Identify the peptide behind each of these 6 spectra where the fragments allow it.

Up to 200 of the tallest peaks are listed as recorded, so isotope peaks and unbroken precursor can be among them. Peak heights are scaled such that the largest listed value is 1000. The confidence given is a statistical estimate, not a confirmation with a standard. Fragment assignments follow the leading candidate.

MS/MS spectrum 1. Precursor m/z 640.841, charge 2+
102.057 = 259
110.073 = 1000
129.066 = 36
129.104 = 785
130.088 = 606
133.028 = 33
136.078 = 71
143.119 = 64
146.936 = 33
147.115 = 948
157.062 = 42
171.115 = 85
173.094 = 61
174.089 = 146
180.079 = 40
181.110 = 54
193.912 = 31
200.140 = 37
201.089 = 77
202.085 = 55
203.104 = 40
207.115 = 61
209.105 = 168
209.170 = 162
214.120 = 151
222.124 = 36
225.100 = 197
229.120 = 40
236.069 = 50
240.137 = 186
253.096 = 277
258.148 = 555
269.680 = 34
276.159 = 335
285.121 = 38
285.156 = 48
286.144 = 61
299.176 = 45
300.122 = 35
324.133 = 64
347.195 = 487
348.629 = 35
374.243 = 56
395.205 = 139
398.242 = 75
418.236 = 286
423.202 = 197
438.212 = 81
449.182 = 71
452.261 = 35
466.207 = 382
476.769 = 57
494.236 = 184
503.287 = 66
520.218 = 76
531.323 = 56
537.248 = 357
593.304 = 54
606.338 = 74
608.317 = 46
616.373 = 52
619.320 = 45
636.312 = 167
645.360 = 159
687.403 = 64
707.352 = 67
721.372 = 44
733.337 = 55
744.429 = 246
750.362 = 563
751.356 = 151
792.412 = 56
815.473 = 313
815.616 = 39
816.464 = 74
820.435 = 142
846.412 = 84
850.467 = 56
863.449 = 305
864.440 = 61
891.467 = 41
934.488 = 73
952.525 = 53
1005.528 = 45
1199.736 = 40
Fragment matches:
| m/z | ion |
|---|---|
| 110.073 | imm H |
| 147.115 | y1 |
| 129.104 | y1-H2O |
| 130.088 | y1-NH3 |
| 258.148 | y2-H2O |
| 347.195 | y3 |
| 276.159 | y2 |
| 815.473 | y8 |
| 418.236 | y4 |
| 253.096 | internal-DH |
| 102.057 | imm E |
| 744.429 | y7 |
| 225.100 | internal-DH-CO |
| 423.202 | internal-DHAV |
| 209.105 | internal-HA |
| 645.360 | y6 |
| 214.120 | internal-VN |
| 171.115 | internal-AV |
| 201.089 | internal-AE |
| 398.242 | internal-AVNL |
| 816.464 | y8+i |
| 143.119 | internal-AV-CO |
| 324.133 | internal-DHA |
| 173.094 | internal-AE-CO |
| 476.769 | y9^2 |
| 531.323 | y5 |
| 181.110 | internal-HA-CO |
| 952.525 | y9 |
| 285.156 | internal-AVN |
| 299.176 | internal-NLA |
| 229.120 | internal-ID |
What it could be: {"(ac)-GIDHAVNLAAEK with an M+1 precursor": "very strong"}
Mods: acetylation on the N-terminus | Matched intensity: 61% | Bond coverage: 9 of 11 | Neutral mass: 1279.667 Da (M+1 peak)

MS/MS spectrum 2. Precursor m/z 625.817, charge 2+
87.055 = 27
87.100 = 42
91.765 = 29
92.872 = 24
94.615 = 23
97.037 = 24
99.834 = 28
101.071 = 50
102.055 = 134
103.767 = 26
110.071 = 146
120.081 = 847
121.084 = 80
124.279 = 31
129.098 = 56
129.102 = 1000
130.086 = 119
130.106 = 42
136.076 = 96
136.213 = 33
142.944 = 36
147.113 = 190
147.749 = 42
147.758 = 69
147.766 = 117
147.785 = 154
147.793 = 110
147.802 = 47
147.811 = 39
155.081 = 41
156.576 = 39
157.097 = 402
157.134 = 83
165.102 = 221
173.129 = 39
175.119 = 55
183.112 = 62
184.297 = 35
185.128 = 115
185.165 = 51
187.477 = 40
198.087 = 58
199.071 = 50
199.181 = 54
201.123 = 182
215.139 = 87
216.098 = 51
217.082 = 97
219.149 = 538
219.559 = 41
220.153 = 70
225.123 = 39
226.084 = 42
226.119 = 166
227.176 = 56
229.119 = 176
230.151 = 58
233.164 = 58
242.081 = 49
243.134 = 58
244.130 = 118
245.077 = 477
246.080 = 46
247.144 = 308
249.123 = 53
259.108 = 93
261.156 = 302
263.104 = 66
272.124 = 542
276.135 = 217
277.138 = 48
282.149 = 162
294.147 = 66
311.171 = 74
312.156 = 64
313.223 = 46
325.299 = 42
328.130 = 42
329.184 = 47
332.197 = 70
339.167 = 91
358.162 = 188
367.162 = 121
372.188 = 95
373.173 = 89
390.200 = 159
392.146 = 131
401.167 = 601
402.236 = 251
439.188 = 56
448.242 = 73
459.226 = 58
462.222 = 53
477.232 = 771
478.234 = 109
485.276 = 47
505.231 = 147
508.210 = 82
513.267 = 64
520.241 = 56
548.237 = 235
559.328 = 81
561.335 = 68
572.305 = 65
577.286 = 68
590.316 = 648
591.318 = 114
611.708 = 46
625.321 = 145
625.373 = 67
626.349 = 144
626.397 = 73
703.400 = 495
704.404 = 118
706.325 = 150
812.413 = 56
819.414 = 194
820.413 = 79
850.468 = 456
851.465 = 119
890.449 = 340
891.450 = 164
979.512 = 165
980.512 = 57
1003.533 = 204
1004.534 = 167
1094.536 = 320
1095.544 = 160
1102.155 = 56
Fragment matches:
| m/z | ion |
|---|---|
| 129.102 | y1-H2O |
| 120.081 | imm F |
| 477.232 | y4 |
| 590.316 | y5 |
| 703.400 | y6 |
| 850.468 | y7 |
| 1094.536 | y9 |
| 261.156 | y2 |
| 147.113 | y1 |
| 979.512 | y8 |
| 1095.544 | y9+i |
| 390.200 | y3 |
| 505.231 | internal-DEFI |
| 625.321 | parent^2 |
| 102.055 | imm E |
| 392.146 | internal-DEF |
| 851.465 | y7+i |
| 130.086 | y1-NH3 |
| 704.404 | y6+i |
| 244.130 | y2-NH3 |
| 591.318 | y5+i |
| 478.234 | y4+i |
| 372.188 | y3-H2O |
| 373.173 | y3-NH3 |
| 121.084 | imm F+i |
| 572.305 | y5-H2O |
| 459.226 | y4-H2O |
| 243.134 | a2 |
| 980.512 | y8+i |
| 130.106 | y1-H2O+i |
| 87.055 | imm N |
What it could be: {"(ac)-LDEFILSENK with an M+1 precursor": "strong"}
Mods: acetylation on the N-terminus | Matched intensity: 41% | Bond coverage: 9 of 9 | Neutral mass: 1249.619 Da (M+1 peak)

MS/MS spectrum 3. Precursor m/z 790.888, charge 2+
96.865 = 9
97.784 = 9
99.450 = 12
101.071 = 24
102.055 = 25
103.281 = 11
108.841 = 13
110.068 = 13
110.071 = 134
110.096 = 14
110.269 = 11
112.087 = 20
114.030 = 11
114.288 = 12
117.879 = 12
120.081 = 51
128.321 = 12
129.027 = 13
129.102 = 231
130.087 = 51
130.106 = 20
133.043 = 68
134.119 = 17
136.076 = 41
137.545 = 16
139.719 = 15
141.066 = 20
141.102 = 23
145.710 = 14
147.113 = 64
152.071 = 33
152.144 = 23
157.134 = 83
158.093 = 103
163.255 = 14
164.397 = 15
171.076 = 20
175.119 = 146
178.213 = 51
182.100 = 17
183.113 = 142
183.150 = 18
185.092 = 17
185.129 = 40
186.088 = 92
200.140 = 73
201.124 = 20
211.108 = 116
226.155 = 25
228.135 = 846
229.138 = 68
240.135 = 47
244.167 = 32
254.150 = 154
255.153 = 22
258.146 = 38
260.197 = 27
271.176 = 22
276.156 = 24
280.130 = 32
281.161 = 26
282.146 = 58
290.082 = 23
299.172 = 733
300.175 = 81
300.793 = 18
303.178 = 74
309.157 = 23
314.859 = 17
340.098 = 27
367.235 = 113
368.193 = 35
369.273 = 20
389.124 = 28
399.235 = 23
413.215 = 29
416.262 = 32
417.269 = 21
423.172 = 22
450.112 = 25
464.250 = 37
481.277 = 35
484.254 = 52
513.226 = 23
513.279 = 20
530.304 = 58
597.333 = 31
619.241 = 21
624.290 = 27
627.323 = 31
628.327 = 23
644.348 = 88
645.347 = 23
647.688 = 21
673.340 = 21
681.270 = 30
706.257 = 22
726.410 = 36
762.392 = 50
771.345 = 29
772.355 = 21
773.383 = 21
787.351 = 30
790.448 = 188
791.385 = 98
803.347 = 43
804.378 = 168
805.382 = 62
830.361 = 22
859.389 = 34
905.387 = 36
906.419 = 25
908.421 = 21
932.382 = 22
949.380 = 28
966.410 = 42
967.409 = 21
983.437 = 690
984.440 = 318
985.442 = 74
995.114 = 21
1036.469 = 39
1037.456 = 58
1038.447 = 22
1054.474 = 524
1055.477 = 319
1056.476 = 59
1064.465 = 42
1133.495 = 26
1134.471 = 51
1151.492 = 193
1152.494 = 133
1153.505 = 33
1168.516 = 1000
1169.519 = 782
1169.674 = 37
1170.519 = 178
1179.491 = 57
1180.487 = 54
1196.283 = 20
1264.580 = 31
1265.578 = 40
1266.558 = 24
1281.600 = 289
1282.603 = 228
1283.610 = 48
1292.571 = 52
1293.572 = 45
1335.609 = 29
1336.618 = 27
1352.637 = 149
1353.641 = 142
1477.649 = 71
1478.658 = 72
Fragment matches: none made
What it could be: unknown
Neutral mass: 1579.761 Da

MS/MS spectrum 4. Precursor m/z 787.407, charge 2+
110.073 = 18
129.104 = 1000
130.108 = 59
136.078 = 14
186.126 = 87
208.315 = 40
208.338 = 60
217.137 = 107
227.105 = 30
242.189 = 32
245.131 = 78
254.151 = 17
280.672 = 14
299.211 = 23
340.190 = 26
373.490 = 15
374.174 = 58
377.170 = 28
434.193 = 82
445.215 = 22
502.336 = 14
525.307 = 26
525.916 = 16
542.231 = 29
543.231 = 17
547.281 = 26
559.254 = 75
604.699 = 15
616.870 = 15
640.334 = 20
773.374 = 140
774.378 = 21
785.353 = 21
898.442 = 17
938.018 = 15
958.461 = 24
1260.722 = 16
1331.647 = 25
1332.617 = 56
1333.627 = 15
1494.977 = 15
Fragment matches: none made
What it could be: none found
Neutral mass: 1572.799 Da

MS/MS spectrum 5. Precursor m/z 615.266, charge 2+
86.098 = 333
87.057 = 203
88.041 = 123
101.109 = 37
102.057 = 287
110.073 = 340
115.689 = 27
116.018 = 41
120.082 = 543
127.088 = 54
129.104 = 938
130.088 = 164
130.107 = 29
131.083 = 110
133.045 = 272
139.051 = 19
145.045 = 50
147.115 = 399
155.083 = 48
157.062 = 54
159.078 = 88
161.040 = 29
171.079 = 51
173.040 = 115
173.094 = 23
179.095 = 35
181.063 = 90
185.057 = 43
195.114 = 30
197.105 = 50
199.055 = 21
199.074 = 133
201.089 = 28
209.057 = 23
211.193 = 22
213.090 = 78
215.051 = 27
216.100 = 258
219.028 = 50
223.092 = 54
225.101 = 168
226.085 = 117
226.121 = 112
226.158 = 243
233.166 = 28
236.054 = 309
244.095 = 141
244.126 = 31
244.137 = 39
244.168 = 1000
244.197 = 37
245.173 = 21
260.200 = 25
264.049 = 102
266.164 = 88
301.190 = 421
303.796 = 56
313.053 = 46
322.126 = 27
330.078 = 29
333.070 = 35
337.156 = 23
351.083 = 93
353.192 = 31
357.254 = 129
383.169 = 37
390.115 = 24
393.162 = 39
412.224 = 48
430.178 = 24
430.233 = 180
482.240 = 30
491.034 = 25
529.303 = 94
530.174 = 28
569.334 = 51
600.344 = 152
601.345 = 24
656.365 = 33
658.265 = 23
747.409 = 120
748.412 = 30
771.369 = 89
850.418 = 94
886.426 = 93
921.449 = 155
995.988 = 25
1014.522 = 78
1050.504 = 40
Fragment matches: none made
What it could be: unassigned
Neutral mass: 1228.517 Da

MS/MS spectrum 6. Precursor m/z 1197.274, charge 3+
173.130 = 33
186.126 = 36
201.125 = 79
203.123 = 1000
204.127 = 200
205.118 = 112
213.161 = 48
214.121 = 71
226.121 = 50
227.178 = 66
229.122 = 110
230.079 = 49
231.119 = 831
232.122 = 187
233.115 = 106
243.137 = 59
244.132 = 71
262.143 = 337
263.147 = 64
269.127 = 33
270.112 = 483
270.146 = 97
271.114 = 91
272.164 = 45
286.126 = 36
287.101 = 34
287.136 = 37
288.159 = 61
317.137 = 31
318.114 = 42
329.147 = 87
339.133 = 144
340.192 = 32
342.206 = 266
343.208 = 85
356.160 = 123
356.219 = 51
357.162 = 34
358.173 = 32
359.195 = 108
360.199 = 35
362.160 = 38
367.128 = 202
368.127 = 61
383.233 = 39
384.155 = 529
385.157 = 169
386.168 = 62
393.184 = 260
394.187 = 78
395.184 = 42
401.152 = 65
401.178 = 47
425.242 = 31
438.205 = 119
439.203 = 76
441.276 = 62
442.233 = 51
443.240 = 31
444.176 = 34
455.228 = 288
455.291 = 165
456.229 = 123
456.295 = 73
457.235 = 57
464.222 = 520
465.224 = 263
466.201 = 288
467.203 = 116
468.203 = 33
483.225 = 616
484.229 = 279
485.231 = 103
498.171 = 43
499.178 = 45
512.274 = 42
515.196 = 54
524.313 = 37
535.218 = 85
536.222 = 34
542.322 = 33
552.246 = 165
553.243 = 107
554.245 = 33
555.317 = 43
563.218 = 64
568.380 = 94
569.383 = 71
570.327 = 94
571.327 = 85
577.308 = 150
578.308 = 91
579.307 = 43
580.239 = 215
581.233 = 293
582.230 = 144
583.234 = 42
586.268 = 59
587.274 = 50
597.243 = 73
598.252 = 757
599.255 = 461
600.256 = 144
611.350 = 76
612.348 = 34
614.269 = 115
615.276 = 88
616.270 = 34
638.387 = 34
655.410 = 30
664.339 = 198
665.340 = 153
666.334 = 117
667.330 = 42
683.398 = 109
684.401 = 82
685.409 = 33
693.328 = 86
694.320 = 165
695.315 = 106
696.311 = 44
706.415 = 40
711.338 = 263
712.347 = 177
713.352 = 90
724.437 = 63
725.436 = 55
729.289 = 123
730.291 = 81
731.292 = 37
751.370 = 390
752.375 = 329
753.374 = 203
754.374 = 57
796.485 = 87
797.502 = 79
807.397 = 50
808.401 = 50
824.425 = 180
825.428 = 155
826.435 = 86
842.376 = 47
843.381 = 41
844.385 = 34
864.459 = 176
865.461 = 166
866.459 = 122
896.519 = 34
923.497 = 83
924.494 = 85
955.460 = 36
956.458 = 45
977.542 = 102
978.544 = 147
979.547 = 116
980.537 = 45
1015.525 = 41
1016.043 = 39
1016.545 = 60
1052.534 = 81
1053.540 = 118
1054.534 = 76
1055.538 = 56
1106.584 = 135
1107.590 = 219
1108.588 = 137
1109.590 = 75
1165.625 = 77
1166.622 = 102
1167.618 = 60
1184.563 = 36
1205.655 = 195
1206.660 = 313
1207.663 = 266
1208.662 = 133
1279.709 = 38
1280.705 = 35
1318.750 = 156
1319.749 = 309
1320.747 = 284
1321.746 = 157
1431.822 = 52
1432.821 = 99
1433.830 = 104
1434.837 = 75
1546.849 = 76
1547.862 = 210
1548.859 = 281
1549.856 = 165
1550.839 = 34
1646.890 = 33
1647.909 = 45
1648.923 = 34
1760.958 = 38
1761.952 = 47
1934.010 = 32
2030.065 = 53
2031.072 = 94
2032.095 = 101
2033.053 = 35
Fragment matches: none made
What it could be: unknown
Neutral mass: 3588.800 Da

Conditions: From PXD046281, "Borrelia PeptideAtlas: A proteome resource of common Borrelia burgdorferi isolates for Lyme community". Taxonomy: Borreliella burgdorferi. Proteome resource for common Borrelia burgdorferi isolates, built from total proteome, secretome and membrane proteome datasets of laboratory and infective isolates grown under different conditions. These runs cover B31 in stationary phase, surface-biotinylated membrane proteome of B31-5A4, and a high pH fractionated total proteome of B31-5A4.